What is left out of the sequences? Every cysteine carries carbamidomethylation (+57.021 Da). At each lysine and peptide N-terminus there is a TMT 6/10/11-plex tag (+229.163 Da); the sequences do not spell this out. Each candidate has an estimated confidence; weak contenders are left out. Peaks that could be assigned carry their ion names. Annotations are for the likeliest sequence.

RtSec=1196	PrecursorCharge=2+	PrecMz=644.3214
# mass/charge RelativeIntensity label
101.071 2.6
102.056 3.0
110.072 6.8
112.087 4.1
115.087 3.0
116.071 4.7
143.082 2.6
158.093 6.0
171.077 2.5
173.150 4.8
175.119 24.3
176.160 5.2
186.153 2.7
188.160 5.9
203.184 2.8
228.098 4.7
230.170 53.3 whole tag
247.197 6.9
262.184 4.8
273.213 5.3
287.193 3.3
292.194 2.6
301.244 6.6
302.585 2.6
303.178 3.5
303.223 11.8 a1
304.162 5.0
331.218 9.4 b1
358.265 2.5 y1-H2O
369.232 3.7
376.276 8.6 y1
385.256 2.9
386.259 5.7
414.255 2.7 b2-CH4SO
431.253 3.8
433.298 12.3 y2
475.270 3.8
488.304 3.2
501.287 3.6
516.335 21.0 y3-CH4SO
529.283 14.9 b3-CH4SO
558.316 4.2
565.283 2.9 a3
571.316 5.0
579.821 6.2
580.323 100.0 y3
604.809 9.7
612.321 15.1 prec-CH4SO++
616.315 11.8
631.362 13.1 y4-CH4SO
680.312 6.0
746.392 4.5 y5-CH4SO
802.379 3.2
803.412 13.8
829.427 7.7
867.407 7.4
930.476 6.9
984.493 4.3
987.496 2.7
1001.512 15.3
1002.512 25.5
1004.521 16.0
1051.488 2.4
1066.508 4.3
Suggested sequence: TM(ox)DDM(ox)GK
ID confidence: strong
Modifications: oxidation on M2 and oxidation on M5
Calculated mass: 1286.6252 Da
Share of listed intensity explained: 47%
Cleavages seen: 4 of 6
Taxon: Mus musculus

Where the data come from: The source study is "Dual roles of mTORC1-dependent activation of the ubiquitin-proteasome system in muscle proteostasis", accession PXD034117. The sample material stems from Mus musculus. Experimental condition: material: skeletal muscle. The peptides come from proteins digested with trypsin. Note that the instrument was Q Exactive HF.